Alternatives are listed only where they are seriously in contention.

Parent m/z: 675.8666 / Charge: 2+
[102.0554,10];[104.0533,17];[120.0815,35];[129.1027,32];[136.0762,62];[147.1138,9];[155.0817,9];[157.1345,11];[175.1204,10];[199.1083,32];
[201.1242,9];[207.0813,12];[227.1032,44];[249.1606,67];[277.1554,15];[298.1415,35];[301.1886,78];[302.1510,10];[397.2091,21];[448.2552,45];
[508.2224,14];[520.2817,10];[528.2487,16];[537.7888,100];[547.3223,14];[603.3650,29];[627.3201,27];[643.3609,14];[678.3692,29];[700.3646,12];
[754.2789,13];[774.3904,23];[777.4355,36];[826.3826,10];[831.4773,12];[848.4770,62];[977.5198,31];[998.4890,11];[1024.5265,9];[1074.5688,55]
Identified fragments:
147.1138 → y1
301.1886 → y3
448.2552 → y4
547.3223 → y5
678.3692 → y6
777.4355 → y7
848.4770 → y8
977.5198 → y9
1074.5688 → y10
537.7888 → y10++
277.1554 → b2
129.1027 → y1-H2O
249.1606 → a2
155.0817 → int PG
199.1083 → int PE-CO
227.1032 → int PE
298.1415 → int PEA
302.1510 → int FPG
397.2091 → int PEAV
528.2487 → int PEAVM
627.3201 → int PEAVMV
102.0554 → immonium E
104.0533 → immonium M
120.0815 → immonium F
136.0762 → immonium Y
Ranking:
1. LYPEAVMVFPGK (high, 99%)
Modifications: none
Chemical formula: C65H99N13O16S
Theoretical neutral mass: 1349.7053 Da
Intensity explained: 82%
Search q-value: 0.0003
Measured neutral mass: 1349.719 Da

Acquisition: The material is from Desulfofundulus sp. TPOSR. The sample: strain: TPOSR (DSM 110707); genome: GCF_011393055.1; material: cells; treatment: lactate (20 mM) as electron donor; time: mid-exponential phase. Digestion protease: trypsin. Which instrument and fragmentation? Orbitrap Exploris 480 and HCD.